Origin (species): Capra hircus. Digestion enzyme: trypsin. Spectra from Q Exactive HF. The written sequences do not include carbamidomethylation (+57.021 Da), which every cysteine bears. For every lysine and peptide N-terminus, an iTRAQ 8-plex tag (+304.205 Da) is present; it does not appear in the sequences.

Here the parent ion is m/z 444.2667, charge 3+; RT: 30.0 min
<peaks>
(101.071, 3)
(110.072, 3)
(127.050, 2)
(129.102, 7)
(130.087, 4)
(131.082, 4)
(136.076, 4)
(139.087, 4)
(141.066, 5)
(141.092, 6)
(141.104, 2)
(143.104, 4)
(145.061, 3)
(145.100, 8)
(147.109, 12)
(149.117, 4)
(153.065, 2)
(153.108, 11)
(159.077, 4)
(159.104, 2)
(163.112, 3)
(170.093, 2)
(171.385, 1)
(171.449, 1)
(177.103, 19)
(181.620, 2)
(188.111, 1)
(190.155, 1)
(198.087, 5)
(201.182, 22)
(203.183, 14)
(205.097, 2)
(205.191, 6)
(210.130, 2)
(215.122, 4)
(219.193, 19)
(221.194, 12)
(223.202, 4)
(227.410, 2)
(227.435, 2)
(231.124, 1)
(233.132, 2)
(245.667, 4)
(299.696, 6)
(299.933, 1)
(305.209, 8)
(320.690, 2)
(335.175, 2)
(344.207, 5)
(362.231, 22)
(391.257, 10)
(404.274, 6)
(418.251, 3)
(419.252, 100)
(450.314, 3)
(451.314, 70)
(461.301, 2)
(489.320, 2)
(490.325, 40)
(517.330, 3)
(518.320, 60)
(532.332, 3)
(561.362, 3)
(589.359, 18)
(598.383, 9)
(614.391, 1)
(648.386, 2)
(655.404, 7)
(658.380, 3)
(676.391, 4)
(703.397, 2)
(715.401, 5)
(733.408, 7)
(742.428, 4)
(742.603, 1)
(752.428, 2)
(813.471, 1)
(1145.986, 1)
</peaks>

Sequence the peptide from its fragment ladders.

Precursor (3+) at m/z 444.2667: neutral mass 1329.778 Da.

The y ladder begins at 19.018 (water plus a proton) and is read from the C-terminus:
y1 451.314: +432.296 = K(+304.21)
y2 598.383: +147.069 = F
y3 655.404: +57.021 = G
y4 742.428: +87.024 = S
y5 813.471: +71.043 = A
Final y -> MH+: 517.31 = a mass that would fit G + R, or N + V, after taking off the terminal +304.21

b series from the N-terminal end, starting value H+ (1.007):
b1 362.231: +361.224 = G with the terminal +304.21
b2 419.252: +57.021 = G
b3 518.320: +99.068 = V
b4 589.359: +71.039 = A
b5 676.391: +87.032 = S
b6 733.408: +57.017 = G
Last b ion to whole peptide (MH+, less water): 579.37 = a mass that would fit F + K(+304.21)

Matched peptide: GGVASGFK. Calculated mass: 1329.787 Da.

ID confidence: 0.99
Labelled peaks: 451.314 y1, 598.383 y2, 299.696 y2++, 655.404 y3, 742.428 y4, 813.471 y5, 362.231 b1, 419.252 b2, 518.320 b3, 589.359 b4, 676.391 b5, 733.408 b6, 658.380 b5-H2O, 715.401 b6-H2O, 391.257 a2, 490.325 a3, 561.362 a4, 127.050 int. SG-H2O, 131.082 int. AS-CO, 141.066 int. AS-H2O, 145.061 int. SG, 159.077 int. AS, 177.103 int. GF-CO, 205.097 int. GF, 305.209 cleaved tag